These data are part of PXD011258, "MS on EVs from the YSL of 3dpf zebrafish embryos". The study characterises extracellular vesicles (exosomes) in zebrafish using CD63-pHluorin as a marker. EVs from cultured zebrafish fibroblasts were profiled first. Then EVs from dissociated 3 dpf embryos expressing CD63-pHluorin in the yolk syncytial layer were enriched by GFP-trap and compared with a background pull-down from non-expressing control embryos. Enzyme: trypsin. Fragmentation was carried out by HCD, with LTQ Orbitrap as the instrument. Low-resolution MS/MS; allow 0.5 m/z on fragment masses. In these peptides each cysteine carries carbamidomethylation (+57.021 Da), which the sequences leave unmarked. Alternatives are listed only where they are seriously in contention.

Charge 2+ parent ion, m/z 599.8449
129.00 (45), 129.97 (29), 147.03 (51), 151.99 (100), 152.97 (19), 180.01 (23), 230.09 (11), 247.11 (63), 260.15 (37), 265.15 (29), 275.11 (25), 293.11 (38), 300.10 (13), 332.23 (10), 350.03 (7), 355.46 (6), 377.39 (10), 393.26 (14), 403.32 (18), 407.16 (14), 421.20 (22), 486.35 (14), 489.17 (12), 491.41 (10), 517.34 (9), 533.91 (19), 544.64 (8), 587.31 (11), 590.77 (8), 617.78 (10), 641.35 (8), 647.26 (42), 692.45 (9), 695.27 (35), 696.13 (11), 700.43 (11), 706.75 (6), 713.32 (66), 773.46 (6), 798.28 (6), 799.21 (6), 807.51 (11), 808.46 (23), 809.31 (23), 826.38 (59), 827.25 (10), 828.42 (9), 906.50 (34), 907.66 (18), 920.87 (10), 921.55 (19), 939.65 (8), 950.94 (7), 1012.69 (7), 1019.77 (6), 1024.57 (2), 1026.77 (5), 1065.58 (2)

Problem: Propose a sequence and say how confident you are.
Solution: (+42.01)-HLGAYELLLK
How sure: highly likely

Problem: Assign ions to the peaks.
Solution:
m/z 129.00: y1-H2O+
m/z 147.03: y1+
m/z 151.99: a1+
m/z 180.01: b1+
m/z 260.15: y2+
m/z 265.15: a2+
m/z 275.11: b2-H2O+
m/z 293.11: b2+
m/z 332.23: b3-H2O+
m/z 350.03: b3+
m/z 393.26: a4+
m/z 403.32: b4-H2O+
m/z 421.20: b4+
m/z 486.35: y4+
m/z 590.77: parent-H2O++
m/z 695.27: b6-H2O+
m/z 696.13: b6-H2O+ isotope
m/z 713.32: b6+
m/z 808.46: b7-H2O+
m/z 826.38: b7+
m/z 827.25: b7+ isotope
m/z 906.50: y8+
m/z 907.66: y8+ isotope
m/z 921.55: b8-H2O+
m/z 939.65: b8+
m/z 1019.77: y9+
m/z 1024.57: a9+